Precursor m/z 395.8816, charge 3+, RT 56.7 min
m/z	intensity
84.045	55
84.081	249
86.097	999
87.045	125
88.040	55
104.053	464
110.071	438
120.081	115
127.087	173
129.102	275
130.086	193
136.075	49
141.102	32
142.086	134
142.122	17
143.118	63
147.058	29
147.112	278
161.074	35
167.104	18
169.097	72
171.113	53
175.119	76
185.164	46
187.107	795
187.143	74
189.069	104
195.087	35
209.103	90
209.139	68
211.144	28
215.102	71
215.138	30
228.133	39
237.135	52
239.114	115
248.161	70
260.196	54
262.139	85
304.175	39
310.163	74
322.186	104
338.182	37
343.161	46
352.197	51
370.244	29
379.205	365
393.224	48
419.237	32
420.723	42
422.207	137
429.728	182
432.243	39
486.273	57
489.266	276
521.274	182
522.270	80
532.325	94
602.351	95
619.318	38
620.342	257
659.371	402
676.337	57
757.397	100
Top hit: DVITHVVC(pam)TK [probable]
Intensity explained: 60%; Cleavages seen: 8 of 9; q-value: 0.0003; From protein: Peptidylprolyl isomerase domain and WD repeat-containing protein 1 (Ppwd1, Q8CEC6); Position in protein: 91-100; Observed mass: 1184.623 Da
Identified fragments:
84.045	55	?
84.081	249	imm K-NH3
86.097	999	imm L/I
87.045	125	?
88.040	55	a1
104.053	464	?
110.071	438	imm H
120.081	115	?
127.087	173	?
129.102	275	y1-H2O
130.086	193	y1-NH3
136.075	49	?
141.102	32	?
142.086	134	?
142.122	17	?
143.118	63	?
147.058	29	?
147.112	278	y1
161.074	35	?
167.104	18	?
169.097	72	?
171.113	53	?
175.119	76	?
185.164	46	?
187.107	795	a2
187.143	74	internal-IT-CO
189.069	104	?
195.087	35	?
209.103	90	?
209.139	68	internal-HV-CO
211.144	28	?
215.102	71	b2
215.138	30	internal-IT
228.133	39	?
237.135	52	internal-HV
239.114	115	internal-TH
248.161	70	y2
260.196	54	?
262.139	85	?
304.175	39	?
310.163	74	?
322.186	104	?
338.182	37	internal-THV
343.161	46	?
352.197	51	internal-ITH
370.244	29	?
379.205	365	y6++
393.224	48	?
419.237	32	?
420.723	42	y7-H2O++
422.207	137	y3
429.728	182	y7++
432.243	39	?
486.273	57	y8++
489.266	276	?
521.274	182	y4
522.270	80	?
532.325	94	?
602.351	95	?
619.318	38	?
620.342	257	y5
659.371	402	?
676.337	57	?
757.397	100	y6

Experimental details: The sample material stems from Mus musculus. Recorded for this sample: strain: Pkd1 flox/flox; Pax8rtTA; TetOCre; material: primary kidney cell culture; extract: anti-Anks3 immunoprecipitate, 75 kDa gel band. Cleavage enzyme: trypsin. Instrument used: Q Exactive Plus.